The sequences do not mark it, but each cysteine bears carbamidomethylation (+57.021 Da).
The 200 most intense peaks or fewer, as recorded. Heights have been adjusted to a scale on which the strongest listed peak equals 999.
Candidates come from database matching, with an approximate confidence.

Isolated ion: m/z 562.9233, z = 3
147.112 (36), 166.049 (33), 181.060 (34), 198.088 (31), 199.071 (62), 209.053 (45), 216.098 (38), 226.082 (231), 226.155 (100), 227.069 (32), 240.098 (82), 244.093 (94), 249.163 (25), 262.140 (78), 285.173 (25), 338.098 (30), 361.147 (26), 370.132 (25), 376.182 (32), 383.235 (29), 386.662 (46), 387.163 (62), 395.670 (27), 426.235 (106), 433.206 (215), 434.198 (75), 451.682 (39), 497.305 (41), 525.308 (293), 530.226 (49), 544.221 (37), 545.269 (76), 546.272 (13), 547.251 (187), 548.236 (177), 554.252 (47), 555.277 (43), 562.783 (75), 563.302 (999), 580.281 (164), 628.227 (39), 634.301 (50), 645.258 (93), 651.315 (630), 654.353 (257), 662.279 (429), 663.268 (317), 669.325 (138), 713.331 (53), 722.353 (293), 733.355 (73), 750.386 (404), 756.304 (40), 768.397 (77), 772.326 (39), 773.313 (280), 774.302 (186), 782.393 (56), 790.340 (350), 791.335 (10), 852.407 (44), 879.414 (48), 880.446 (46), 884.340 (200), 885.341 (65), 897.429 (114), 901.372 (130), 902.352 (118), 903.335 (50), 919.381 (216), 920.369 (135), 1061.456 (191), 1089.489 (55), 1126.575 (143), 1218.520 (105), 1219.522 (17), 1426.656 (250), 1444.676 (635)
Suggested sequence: ENPKEAVEQDNGNDK
How sure: 0.99
Competing matches: n/a
Modified residues: none
Calculated mass: 1685.7493 Da
Matched intensity: 58%
Backbone bonds with an ion: 12 of 14
Protein match: Heat shock protein 23 (Hsp23, P02516)
Protein positions: 172-186
Organism: Drosophila melanogaster
Measured neutral mass: 1685.748 Da
Order taken from the database: E1-N2, P3-K4
Fragment annotation:
147.112 y1+
216.098 a2+
226.082 b2-H2O+
226.155 int(PK)
227.069 b2-NH3+
244.093 b2+
262.140 y2+
376.182 y3+
386.662 y7-H2O++
387.163 y7-NH3++
395.670 y7++
426.235 int(PKEA)
433.206 y4+
451.682 y8-NH3++
525.308 int(PKEAV)
530.226 y5-NH3+
547.251 y5+
580.281 b5-H2O+
645.258 y6-NH3+
651.315 b6-H2O+
654.353 int(PKEAVE)
662.279 y6+
669.325 b6+
713.331 y13-H2O++
722.353 y13++
750.386 b7-H2O+
768.397 b7+
772.326 y7-H2O+
773.313 y7-NH3+
790.340 y7+
879.414 b8-H2O+
897.429 b8+
901.372 y8-H2O+
902.352 y8-NH3+
919.381 y8+
1089.489 y10+
1218.520 y11+
1219.522 y11+ isotope
1426.656 y13-NH3+

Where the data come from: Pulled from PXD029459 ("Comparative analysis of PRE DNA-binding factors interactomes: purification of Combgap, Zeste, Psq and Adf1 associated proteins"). Sample from Drosophila melanogaster. Experimental condition: strain: S2 cells; material: nuclear extract; extract: immunoprecipitation eluate. Protease used: trypsin. Instrument used: Orbitrap Fusion Lumos.